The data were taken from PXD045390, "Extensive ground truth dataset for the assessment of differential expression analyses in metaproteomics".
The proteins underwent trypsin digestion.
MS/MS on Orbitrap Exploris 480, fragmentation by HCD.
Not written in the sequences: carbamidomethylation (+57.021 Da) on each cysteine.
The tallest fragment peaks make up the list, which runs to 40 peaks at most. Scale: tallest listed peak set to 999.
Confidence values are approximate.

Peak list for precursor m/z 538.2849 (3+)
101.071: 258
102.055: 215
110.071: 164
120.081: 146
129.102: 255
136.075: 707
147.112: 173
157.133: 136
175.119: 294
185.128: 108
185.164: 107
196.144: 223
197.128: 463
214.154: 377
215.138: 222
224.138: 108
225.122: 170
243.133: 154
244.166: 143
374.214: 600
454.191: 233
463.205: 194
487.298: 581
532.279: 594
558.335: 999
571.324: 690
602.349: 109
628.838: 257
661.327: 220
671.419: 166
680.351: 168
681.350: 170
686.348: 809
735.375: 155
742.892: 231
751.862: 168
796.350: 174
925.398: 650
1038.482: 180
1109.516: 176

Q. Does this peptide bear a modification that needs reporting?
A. None to report.

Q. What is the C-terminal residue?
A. R, arginine.

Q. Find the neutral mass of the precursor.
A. The expression (m/z − 1.00728) × 3 evaluates to 1611.833 Da.

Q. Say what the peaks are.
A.
mz,ion
175.119,y1 +R
374.214,y3 +AQ
487.298,y4 +I
558.335,y5 +A
671.419,y6 +L
571.324,y10++
628.838,y11++ +D
686.348,y12++ +D
742.892,y13++ +L
224.138,b2-H2O
225.122,b2-NH3
454.191,b4-H2O
796.350,b7-NH3
925.398,b8-NH3
463.205,b8-NH3++
1038.482,b9-NH3
1109.516,b10-NH3
101.071,a1
214.154,a2
532.279,precursor-H2O+++
157.133,internal LA-CO
185.128,internal LA
215.138,internal EL-CO
243.133,internal EL
102.055,Imm-E

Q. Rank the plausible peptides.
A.
1. QLDDARNELAIAQR 0.99

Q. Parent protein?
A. Chaperone protein ClpB (clpB, Q1MBB5, Rhizobium johnstonii), residues 479 to 492; the same sequence is also encoded elsewhere (other genes: 1).

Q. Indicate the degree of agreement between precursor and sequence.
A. Calc. m/z 538.2849, error 0.0 ppm.

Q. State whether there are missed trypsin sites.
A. Total missed: 1 (after R6).

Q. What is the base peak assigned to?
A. mz=558.335; ion=y5; description=the last 5 residues (AIAQR), charge 1+